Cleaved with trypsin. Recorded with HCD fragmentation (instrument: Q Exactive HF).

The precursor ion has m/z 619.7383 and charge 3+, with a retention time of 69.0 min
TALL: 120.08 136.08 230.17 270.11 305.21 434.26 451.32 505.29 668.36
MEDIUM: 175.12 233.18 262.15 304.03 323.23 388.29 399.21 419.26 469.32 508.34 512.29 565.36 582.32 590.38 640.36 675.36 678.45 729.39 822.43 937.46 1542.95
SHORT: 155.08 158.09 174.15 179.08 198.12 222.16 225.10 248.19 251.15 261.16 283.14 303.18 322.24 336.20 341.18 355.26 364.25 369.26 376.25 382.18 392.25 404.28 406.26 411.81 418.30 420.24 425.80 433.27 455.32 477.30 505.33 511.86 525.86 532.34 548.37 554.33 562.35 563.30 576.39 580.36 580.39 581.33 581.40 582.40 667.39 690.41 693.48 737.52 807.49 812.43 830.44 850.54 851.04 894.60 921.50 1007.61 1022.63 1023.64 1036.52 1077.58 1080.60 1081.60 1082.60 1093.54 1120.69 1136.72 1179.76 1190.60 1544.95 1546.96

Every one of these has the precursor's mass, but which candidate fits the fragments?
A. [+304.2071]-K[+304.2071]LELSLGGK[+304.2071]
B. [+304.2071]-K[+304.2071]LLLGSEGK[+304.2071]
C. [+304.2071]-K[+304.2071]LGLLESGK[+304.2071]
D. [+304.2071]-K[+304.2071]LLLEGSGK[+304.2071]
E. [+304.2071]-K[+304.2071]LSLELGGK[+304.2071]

The peptide is [+304.2071]-K[+304.2071]LSLELGGK[+304.2071] (E). Count the b and y ions that match: 11 for A, 7 for B, 8 for C, 7 for D and 14 for E.

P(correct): 0.99
Labelled peaks: 305.21 is cleaved tag, 369.26 is b1++, 425.80 is b2++, 451.32 is y1, 469.32 is b3++, 508.34 is y2, 525.86 is b4++, 565.36 is y3, 590.38 is b5++, 678.45 is y4, 737.52 is b1, 807.49 is y5, 1007.61 is y7, 1120.69 is y8, 1179.76 is b5